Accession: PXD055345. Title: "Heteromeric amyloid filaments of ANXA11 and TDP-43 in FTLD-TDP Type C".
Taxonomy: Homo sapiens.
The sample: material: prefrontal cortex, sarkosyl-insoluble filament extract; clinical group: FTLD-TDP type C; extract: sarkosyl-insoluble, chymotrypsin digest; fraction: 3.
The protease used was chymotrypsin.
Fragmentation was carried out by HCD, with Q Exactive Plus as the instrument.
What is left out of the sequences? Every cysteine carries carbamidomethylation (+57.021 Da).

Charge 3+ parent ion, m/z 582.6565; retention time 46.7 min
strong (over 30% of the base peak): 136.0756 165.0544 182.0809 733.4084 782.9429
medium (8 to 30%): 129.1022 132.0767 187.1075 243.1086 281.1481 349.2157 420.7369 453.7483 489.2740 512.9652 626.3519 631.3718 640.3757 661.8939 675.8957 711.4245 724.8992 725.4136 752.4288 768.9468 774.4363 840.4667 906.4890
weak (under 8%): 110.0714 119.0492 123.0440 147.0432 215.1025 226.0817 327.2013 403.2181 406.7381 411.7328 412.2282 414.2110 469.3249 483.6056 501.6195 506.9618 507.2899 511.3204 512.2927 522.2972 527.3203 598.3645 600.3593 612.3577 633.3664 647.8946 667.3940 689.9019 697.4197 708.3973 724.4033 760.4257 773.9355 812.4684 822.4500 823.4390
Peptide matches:
1. NQLRAKEPTKLADVY | near certain
Elemental formula: C77H128N22O24 | Calculated mass: 1744.9472 Da | Matched intensity: 66% | Bond coverage: 9 of 14 | Order not fixed by the main ion series: N1-Q2, L3-R4, A5-K6, P8-T9, K10-L11
Peak identities: 136.0756 is Y immonium; 182.0809 is y1; 187.1075 is DV-CO internal; 215.1025 is DV internal; 226.0817 is b2-NH3; 243.1086 is b2; 281.1481 is y2; 327.2013 is PTK internal; 411.7328 is b7-H2O^2+; 412.2282 is b7-NH3^2+; 420.7369 is b7^2+; 453.7483 is y8^2+; 469.3249 is LRAK internal; 511.3204 is PTKLA internal; 512.2927 is b4; 626.3519 is PTKLAD internal; 631.3718 is b11-H2O^2+; 640.3757 is b11^2+; 675.8957 is b12^2+; 708.3973 is y6; 711.4245 is b6; 724.4033 is b13-H2O^2+; 724.8992 is b13-NH3^2+; 733.4084 is b13^2+; 752.4288 is y13^2+; 773.9355 is b14-H2O^2+; 774.4363 is b14-NH3^2+; 782.9429 is b14^2+; 812.4684 is a7; 822.4500 is b7-H2O; 823.4390 is b7-NH3; 840.4667 is b7; 906.4890 is y8